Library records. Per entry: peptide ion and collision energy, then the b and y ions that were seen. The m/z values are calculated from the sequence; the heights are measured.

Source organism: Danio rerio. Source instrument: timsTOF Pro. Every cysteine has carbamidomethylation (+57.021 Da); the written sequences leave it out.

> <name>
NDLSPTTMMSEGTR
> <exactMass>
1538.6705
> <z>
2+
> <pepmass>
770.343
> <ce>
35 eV
# mz  Relative intensity  ion
230.077  39  b2
333.188  21  y3
343.161  38  b3
430.193  100  b4
462.231  5  y4
527.246  4  b5
549.263  25  y5
628.294  4  b6
680.303  22  y6
729.341  24  b7
811.344  30  y7
912.391  31  y8
991.422  13  b9
1013.439  14  y9
1110.492  82  y10
1197.524  11  y11
1310.608  20  y12

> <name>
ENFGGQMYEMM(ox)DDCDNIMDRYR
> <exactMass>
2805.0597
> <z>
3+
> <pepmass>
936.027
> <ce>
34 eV
# mz  Relative intensity  ion
244.093  77  b2
370.679  96  y5 2+
391.161  55  b3
448.183  41  b4
484.243  69  y7 2+
494.283  47  y3
505.204  84  b5
541.756  56  y8 2+
621.771  74  y9 2+
633.263  49  b6
679.285  100  y10 2+
736.798  56  y11 2+
740.351  36  y5
764.303  14  b7
810.316  30  y12 2+
875.836  45  y13 2+
927.367  32  b8
940.358  88  y14 2+
1021.889  60  y15 2+
1056.409  60  b9
1087.409  78  y16 2+
1151.439  60  y17 2+
1179.949  64  y18 2+
1208.460  56  y19 2+
1242.535  47  y9
1281.994  32  y20 2+
1316.481  36  b21 2+

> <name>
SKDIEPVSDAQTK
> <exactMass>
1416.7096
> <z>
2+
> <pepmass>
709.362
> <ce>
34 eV
# mz  Relative intensity  ion
216.134  33  b2
331.161  52  b3
376.219  11  y3
444.245  51  b4
447.256  60  y4
562.283  100  y5
573.288  30  b5
649.315  70  y6
670.341  51  b6
748.384  45  y7
769.409  10  b7
845.436  48  y8
971.468  21  b9
974.479  64  y9
1042.505  41  b10
1087.563  11  y10
1170.564  28  b11
1202.590  17  y11

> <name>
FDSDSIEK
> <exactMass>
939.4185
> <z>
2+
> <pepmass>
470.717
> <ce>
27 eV
# mz  Relative intensity  ion
263.103  66  b2
276.155  49  y2
350.135  26  b3
389.239  55  y3
465.162  16  b4
476.271  30  y4
552.194  5  b5
591.298  47  y5
665.278  20  b6
678.330  100  y6
793.357  84  y7

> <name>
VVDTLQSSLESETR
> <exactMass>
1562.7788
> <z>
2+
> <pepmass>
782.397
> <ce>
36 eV
# mz  Relative intensity  ion
276.167  35  y2
314.171  100  b3
405.209  40  y3
415.219  35  b4
492.241  35  y4
528.303  71  b5
621.284  20  y5
656.361  29  b6
734.368  46  y6
743.393  18  b7
821.400  48  y7
830.425  14  b8
908.432  69  y8
943.509  22  b9
1036.491  46  y9
1072.552  23  b10
1149.575  22  y10
1365.649  7  y12

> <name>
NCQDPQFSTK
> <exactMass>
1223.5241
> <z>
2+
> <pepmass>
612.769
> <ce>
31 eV
# mz  Relative intensity  ion
248.160  3  y2
275.081  29  b2
335.193  23  y3
403.139  14  b3
482.261  16  y4
518.166  18  b4
610.320  30  y5
707.372  100  y6
743.278  15  b6
822.399  16  y7
890.346  10  b7
950.458  12  y8
977.378  3  b8
1078.426  3  b9
1110.488  8  y9

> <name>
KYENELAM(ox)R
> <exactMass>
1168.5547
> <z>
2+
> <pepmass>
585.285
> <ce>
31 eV
# mz  Relative intensity  ion
292.166  47  b2
393.191  82  y3
421.208  33  b3
506.276  65  y4
535.251  16  b4
635.318  21  y5
664.294  100  b5
749.361  39  y6
777.378  42  b6
878.404  91  y7
1041.467  93  y8

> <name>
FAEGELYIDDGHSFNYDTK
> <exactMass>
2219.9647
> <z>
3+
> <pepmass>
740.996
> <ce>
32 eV
# mz  Relative intensity  ion
219.113  27  b2
348.155  28  b3
405.177  51  b4
506.230  42  y8 2+
534.219  31  b5
640.294  30  y5
647.304  10  b6
649.768  38  y11 2+
706.310  52  y12 2+
787.842  100  y13 2+
791.346  43  b14 2+
844.384  14  y14 2+
937.416  43  y16 2+
1001.937  81  y17 2+
1011.453  22  y8
1037.455  33  y18 2+
1037.937  45  b18 2+
1068.474  39  y9
1183.501  35  y10
1298.528  55  y11

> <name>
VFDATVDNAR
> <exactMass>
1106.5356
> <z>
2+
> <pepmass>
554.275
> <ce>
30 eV
# mz  Relative intensity  ion
247.144  36  b2
360.199  100  y3
362.171  69  b3
433.208  72  b4
475.226  54  y4
534.256  16  b5
574.294  92  y5
633.324  17  b6
675.342  84  y6
746.379  95  y7
861.406  92  y8
862.394  53  b8
1008.474  18  y9